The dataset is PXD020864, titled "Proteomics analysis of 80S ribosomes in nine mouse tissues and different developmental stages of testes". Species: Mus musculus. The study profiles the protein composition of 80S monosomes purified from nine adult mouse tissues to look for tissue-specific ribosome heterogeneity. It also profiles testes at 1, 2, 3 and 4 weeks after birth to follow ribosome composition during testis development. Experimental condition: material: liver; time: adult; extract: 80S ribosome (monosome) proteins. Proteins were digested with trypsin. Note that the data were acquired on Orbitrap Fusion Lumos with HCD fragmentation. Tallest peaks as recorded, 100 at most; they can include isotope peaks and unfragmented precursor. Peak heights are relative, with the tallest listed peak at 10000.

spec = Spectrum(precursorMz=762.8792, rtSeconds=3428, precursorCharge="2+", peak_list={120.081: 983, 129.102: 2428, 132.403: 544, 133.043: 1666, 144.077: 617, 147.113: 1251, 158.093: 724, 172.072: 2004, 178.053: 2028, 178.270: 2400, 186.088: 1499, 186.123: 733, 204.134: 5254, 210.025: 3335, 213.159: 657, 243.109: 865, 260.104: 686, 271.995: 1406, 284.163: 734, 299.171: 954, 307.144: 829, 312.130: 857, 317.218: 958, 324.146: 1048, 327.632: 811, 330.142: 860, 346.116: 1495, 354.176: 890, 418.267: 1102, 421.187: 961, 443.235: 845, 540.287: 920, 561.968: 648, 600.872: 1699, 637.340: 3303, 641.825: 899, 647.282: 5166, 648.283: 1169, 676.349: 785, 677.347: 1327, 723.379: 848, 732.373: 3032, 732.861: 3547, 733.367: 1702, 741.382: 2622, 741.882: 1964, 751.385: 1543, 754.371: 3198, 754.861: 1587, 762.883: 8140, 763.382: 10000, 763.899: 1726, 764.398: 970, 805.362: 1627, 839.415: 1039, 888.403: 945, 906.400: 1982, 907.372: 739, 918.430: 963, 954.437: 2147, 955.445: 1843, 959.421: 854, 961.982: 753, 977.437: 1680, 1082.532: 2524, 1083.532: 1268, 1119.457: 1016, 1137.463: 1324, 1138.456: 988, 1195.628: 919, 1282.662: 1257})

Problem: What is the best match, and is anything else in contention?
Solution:
1. (+43.01)-QASLKDYEETIGK: 90%

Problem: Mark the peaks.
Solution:
- prec^2 M+1, 763.38
- prec^2, 762.88
- y2, 204.13
- prec-17^2, 754.37
- y9, 1082.53
- y1-18, 129.10
- y8, 954.44
- b1, 172.07
- y8 M+1, 955.45
- y12^2, 677.35
- y9 M+1, 1083.53
- y11, 1282.66
- y1, 147.11
- y4, 418.27
- y7, 839.42
- y3, 317.22
- y10, 1195.63
- y11^2, 641.83
- b2, 243.11
- b3, 330.14
- b3-18, 312.13
- y6, 676.35
- y2-18, 186.12
- a1, 144.08

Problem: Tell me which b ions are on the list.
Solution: b1, b2 and b3.

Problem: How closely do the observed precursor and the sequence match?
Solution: m/z calculated: 762.8807. Resulting error: -1.9 ppm.

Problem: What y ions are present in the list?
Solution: y1, y2, y3, y4, y6, y7, y8, y9, y10, y11 and y12.